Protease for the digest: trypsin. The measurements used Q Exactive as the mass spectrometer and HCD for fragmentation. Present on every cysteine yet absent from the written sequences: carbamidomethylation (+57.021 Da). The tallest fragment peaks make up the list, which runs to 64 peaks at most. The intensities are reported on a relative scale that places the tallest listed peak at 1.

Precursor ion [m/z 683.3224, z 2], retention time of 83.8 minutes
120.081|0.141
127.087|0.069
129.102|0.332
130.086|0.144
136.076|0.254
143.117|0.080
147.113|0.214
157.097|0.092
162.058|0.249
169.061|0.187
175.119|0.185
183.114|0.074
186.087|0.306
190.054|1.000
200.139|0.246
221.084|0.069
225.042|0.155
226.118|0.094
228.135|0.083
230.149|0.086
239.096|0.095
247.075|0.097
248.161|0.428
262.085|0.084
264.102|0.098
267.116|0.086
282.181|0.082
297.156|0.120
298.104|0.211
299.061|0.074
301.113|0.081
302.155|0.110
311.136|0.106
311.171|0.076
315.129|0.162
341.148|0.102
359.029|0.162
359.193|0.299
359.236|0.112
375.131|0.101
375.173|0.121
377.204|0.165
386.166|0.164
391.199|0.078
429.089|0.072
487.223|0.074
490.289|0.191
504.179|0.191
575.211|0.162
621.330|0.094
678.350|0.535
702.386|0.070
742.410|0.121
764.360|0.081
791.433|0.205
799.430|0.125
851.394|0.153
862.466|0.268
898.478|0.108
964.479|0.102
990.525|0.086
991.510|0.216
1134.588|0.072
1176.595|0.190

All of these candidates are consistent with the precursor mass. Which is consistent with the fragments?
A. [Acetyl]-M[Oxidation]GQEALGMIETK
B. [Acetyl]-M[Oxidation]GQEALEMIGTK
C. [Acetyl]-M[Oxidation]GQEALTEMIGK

It is A, [Acetyl]-M[Oxidation]GQEALGMIETK.

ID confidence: high, 99%
Fragment ions: y1-18 129.102, y1-17 130.086, y1 147.113, a1 162.058, int(GQ) 186.087, b1 190.054, y2-18 230.149, b2 247.075, y2 248.161, int(LGM) 302.155, b3-64 311.136, int(GQE) 315.129, y3-18 359.193, b3 375.131, y3 377.204, int(GQEA) 386.166, y4 490.289, b4 504.179, b5 575.211, y5 621.330, y6 678.350, y7 791.433, y8 862.466, y9 991.510, y11 1176.595